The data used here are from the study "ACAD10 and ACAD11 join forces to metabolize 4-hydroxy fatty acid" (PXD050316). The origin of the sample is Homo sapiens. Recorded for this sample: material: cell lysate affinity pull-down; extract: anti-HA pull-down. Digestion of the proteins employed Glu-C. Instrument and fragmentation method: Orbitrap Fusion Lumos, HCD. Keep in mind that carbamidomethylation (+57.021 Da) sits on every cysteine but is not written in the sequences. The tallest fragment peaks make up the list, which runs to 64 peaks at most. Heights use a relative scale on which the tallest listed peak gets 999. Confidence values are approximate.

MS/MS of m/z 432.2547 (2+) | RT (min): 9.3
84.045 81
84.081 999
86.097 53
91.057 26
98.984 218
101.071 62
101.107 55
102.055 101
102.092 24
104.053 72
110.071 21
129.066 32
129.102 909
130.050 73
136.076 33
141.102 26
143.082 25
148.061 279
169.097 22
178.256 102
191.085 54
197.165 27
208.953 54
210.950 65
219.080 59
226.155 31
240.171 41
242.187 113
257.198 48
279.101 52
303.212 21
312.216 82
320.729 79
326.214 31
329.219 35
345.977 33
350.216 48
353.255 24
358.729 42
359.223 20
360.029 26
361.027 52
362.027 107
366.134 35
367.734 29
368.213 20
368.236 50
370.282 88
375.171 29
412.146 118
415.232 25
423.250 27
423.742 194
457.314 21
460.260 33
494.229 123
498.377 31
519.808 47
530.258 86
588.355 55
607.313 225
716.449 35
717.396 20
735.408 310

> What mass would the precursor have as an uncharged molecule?
862.495 Da. Working: subtract the proton mass 1.00728 from the m/z, then multiply by 2.

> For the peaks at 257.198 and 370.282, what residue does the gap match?
With a residue mass of 113.084, leucine or isoleucine (L/I) matches the gap of 113.084.

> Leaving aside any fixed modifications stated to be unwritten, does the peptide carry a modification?
The answer is no.

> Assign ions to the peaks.
84.045: E-H2O immonium; 84.081: K-NH3 immonium; 86.097: L/I immonium; 101.107: a1; 102.055: E immonium; 104.053: M immonium; 130.050: y1-H2O; 148.061: y1; 240.171: b2-NH3; 257.198: b2; 279.101: y2; 329.219: int(LKS); 350.216: b6-NH3++; 353.255: b3-NH3; 358.729: b6++; 366.134: y3; 370.282: b3; 423.250: p-H2O++; 423.742: p-NH3++; 457.314: int(KLKS); 460.260: int(LKSM); 494.229: y4; 498.377: b4; 607.313: y5; 716.449: b6; 717.396: y6-H2O; 735.408: y6

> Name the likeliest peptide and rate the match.
KKLKSME
Confidence: 0.99